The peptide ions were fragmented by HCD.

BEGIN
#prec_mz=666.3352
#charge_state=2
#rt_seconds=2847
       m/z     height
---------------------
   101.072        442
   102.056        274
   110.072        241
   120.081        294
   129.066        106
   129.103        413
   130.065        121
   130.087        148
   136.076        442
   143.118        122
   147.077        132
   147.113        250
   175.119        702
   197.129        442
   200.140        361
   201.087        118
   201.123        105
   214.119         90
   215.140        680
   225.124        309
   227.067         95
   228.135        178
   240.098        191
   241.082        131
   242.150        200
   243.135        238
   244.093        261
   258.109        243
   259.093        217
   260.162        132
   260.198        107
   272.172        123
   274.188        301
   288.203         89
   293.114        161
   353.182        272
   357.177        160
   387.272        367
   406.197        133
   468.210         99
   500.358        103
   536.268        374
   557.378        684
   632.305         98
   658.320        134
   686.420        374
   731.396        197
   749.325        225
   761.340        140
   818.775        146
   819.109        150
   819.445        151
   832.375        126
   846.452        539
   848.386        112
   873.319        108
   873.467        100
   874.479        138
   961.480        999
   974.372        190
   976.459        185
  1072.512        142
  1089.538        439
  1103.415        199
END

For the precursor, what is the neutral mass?
1330.656 Da, found by subtracting 1.00728 from the m/z and multiplying the difference by 2.

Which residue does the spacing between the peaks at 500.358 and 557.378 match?
The spacing comes out at 57.020. That corresponds to glycine (G), residue mass 57.021.

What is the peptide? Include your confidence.
1) ELQDC(cam)EGLIVR (prob. 99%)

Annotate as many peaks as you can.
175.119 = y(1)+, 274.188 = y(2)+, 387.272 = y(3)+, 500.358 = y(4)+, 557.378 = y(5)+, 686.420 = y(6)+, 846.452 = y(7)+, 961.480 = y(8)+, 1089.538 = y(9)+, 243.135 = b(2)+, 1072.512 = y(9)-NH3+, 536.268 = y(9)-H2O++, 225.124 = b(2)-H2O+, 353.182 = b(3)-H2O+, 468.210 = b(4)-H2O+, 102.056 = a(1)+, 215.140 = a(2)+, 242.150 = LQ internal, 244.093 = QD internal, 357.177 = LQD internal, 101.072 = immonium Q